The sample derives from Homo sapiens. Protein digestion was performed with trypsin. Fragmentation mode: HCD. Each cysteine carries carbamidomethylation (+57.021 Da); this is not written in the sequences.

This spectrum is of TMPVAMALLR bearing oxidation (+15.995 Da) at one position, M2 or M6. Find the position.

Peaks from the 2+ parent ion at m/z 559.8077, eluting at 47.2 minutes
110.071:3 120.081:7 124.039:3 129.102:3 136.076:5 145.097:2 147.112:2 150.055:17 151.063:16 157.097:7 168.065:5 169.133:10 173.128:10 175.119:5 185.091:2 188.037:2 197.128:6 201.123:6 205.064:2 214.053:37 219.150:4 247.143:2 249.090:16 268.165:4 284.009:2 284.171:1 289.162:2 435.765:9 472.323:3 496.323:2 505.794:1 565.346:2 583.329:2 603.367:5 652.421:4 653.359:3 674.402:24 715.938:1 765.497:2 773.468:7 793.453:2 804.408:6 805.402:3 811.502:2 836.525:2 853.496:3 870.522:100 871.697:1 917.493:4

Checked against b2+ at 249.090, y6+ at 674.402 and y8+ at 870.522: M2 fits, no fit for M6. The modification lies on M2, hence TM[+15.9949]PVAMALLR.

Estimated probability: 99%
Peak assignments:
175.119,y1+
472.323,y4+
603.367,y5+
674.402,y6+
773.468,y7+
870.522,y8+
435.765,y8++
249.090,b2+
853.496,y8-NH3+
185.091,b2-CH4SO+
169.133,PV-CO internal
197.128,PV internal
268.165,PVA internal
583.329,PVAMAL internal